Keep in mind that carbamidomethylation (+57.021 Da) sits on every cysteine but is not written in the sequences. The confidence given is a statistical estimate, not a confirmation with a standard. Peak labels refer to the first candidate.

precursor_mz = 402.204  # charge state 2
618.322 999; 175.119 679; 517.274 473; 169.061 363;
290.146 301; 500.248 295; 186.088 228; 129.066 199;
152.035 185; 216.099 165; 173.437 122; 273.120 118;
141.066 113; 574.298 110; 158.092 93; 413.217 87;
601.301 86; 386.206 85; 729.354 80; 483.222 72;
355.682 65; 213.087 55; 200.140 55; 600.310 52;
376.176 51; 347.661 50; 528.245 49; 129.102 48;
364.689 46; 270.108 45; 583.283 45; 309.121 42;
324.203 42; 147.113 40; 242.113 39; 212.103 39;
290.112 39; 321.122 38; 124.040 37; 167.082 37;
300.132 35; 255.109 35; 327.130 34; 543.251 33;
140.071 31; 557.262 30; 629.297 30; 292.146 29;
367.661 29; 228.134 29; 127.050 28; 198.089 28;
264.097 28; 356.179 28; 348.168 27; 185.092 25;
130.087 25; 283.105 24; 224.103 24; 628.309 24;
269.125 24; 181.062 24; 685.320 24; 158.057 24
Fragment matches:
- 175.119: y1+
- 290.146: y2+
- 517.274: y4+
- 618.322: y5+
- 186.088: b2+
- 629.297: b6+
- 273.120: y2-NH3+
- 386.206: y3-NH3+
- 500.248: y4-NH3+
- 600.310: y5-H2O+
- 601.301: y5-NH3+
- 729.354: y6-NH3+
- 364.689: y6-H2O++
- 169.061: b2-NH3+
- 269.125: b3-H2O+
- 270.108: b3-NH3+
- 158.092: a2+
- 198.089: internal-TN-H2O
- 200.140: internal-NL-CO
- 216.099: internal-TN
- 228.134: internal-NL
Suggested sequence: GQTNLDR [low]

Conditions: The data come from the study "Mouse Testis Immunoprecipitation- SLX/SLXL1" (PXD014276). organism=Mus musculus. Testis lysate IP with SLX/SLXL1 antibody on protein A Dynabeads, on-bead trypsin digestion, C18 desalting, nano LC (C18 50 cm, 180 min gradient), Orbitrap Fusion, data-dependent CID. Conditions of this sample: material: testis lysate; treatment: SLX/SLXL1 antibody immunoprecipitation. Proteins were digested with trypsin. The data were collected using HCD fragmentation.